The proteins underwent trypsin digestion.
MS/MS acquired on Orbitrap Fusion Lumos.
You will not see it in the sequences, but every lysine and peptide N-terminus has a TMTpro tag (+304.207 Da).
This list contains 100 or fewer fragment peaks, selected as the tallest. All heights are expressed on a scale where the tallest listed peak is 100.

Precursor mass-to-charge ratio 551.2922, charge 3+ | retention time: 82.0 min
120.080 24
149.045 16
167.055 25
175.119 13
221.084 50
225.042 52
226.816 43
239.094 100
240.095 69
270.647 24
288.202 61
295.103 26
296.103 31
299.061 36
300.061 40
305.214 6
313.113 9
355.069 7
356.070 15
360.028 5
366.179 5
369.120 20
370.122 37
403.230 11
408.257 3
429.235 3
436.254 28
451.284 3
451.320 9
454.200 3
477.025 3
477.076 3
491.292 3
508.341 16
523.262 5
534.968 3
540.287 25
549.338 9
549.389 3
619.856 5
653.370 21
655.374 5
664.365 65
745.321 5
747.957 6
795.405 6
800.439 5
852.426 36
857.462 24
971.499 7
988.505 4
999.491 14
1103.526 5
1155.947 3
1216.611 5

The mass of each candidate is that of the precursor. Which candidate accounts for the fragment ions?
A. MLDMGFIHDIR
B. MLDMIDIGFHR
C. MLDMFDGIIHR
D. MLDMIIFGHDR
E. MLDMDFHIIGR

Best fit: A

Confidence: 0.99
Identified fragments: immonium F at 120.080 | y1 at 175.119 | y4²⁺ at 270.647 | y2 at 288.202 | intact tag at 305.214 | IHD internal at 366.179 | y3 at 403.230 | a1 at 408.257 | y7²⁺ at 429.235 | b1 at 436.254 | y4-NH3 at 523.262 | y4 at 540.287 | b2 at 549.338 | y5 at 653.370 | b3 at 664.365 | b4 at 795.405 | y6 at 800.439 | b5 at 852.426 | y7 at 857.462 | a6 at 971.499 | y8 at 988.505 | b6 at 999.491 | y9 at 1103.526 | y10 at 1216.611